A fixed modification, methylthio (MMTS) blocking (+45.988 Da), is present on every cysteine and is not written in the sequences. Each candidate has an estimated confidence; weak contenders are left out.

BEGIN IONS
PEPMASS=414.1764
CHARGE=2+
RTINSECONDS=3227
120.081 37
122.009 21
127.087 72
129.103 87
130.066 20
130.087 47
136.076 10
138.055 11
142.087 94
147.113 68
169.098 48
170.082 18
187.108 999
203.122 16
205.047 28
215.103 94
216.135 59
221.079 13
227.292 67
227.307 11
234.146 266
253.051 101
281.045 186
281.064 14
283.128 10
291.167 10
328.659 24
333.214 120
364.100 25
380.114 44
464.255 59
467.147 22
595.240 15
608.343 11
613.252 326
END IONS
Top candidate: DVCMVSK - 99%
Modifications: only the fixed ones
Bonds covered: 5 of 6
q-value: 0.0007
Ion assignments: 147.113 is y1, 234.146 is y2, 333.214 is y3, 464.255 is y4, 613.252 is y5, 215.103 is b2, 364.100 is b3, 129.103 is y1-H2O, 130.087 is y1-NH3, 216.135 is y2-H2O, 595.240 is y5-H2O, 187.108 is a2, 253.051 is int CM-CO, 281.045 is int CM, 380.114 is int VCM, 467.147 is int CMVS

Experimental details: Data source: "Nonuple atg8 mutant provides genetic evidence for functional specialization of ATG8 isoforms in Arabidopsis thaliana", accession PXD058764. The sample was sourced from Arabidopsis thaliana. Sample conditions: strain: Col-0; material: seedlings, 7-day-old; extract: streptavidin pull-down of biotinylated proteins, on-bead trypsin digest. Proteins were digested with trypsin. Spectra were acquired by HCD fragmentation; the instrument was Orbitrap Exploris 480.